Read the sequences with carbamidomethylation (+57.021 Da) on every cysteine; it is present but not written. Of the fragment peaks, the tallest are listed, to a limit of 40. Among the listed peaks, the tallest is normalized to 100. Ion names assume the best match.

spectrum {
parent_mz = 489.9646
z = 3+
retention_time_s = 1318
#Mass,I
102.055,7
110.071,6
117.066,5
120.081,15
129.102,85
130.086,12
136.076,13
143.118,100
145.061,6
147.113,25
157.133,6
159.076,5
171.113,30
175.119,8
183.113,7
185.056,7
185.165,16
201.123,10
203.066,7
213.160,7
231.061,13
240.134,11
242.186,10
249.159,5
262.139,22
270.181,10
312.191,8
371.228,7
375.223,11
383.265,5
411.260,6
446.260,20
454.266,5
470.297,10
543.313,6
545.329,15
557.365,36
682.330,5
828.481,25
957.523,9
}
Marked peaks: 147.11: y1 +K; 262.14: y2 +D; 375.22: y3 +I; 446.26: y4 +A; 545.33: y5 +V; 828.48: y8 +PSV; 957.52: y9 +E; 543.31: y10^2 +K; 171.11: b2 +GI; 270.18: b3 +V; 383.27: b4 +L; 129.10: y1-H2O; 130.09: y1-NH3; 312.19: b6-NH3^2; 143.12: a2; 242.19: a3; 185.17: internal IV-CO; 213.16: internal IV; 371.23: internal LKE; 454.27: internal PSVVA; 470.30: internal VLKE; 102.06: imm. E
Likeliest peptide: GIVLKEPSVVAIDK
Chance of being right: 0.99
Competing matches: none
Molecular formula: C67H118N16O20 | Explained intensity: 72% | Bonds covered: 10 of 13 | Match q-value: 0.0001 | Species: Acetivibrio thermocellus | Precursor neutral mass: 1466.872 Da

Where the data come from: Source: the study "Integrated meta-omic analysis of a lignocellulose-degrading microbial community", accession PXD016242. Sample conditions: organism: SEM1b microbial consortium (Ruminiclostridium thermocellum, Coprothermobacter proteolyticus, Methanothermobacter thermautotrophicus and others); material: cells from culture; medium: spruce cellulose medium; time: 13 h. The proteins were cleaved with trypsin. Spectra were acquired by HCD fragmentation; the instrument was Q Exactive.